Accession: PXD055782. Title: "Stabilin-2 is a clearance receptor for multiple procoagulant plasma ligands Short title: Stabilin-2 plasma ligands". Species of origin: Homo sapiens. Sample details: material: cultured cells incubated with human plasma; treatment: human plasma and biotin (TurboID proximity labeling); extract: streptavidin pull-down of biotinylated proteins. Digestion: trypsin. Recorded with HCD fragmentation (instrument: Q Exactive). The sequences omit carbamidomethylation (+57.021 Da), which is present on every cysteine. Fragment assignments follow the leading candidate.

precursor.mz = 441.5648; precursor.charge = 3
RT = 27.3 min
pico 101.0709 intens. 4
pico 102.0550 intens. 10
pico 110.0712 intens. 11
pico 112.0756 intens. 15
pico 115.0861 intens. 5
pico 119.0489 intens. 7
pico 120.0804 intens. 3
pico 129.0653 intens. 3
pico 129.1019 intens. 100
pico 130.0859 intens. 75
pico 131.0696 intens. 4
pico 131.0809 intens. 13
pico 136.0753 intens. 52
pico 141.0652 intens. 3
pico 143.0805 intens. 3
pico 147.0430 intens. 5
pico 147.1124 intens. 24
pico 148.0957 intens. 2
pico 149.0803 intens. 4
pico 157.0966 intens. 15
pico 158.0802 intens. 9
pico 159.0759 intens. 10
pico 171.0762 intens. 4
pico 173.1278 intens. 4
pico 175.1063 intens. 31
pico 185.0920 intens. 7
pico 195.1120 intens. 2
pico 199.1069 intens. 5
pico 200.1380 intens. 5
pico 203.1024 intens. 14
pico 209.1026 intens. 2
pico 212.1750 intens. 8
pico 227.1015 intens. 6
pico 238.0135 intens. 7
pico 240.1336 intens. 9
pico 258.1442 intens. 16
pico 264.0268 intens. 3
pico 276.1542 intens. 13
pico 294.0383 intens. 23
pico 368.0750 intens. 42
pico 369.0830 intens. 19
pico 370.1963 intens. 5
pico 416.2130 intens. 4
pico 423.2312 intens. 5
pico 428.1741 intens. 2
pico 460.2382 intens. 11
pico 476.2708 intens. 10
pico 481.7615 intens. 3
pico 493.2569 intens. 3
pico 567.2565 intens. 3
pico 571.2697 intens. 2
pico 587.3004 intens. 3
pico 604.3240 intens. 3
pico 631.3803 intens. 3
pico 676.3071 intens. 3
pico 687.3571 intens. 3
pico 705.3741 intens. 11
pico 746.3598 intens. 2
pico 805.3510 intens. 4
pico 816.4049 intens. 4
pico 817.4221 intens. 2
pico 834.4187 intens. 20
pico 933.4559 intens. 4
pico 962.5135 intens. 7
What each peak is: 101.0709 is imm. Q, 102.0550 is imm. E, 129.1019 is y1-H2O, 130.0859 is y1-NH3, 147.1124 is y1, 175.1063 is a2, 185.0920 is b2-H2O, 203.1024 is b2, 258.1442 is y2-H2O, 276.1542 is y2, 416.2130 is int SAKE, 476.2708 is y4, 481.7615 is y8++, 587.3004 is y5-NH3, 604.3240 is y5, 705.3741 is y6, 816.4049 is y7-H2O, 834.4187 is y7, 962.5135 is y8
Best hit: TTSAKETQSIEK
Match probability: 0.99
Next best: n/a
Chemical formula: C54H95N15O23; Theoretical neutral mass: 1321.6725 Da; Error: +0.0 ppm; Share of listed intensity explained: 50%; Cleavages seen: 8 of 11; Stretches of unproven order: S3-A4, S9-I10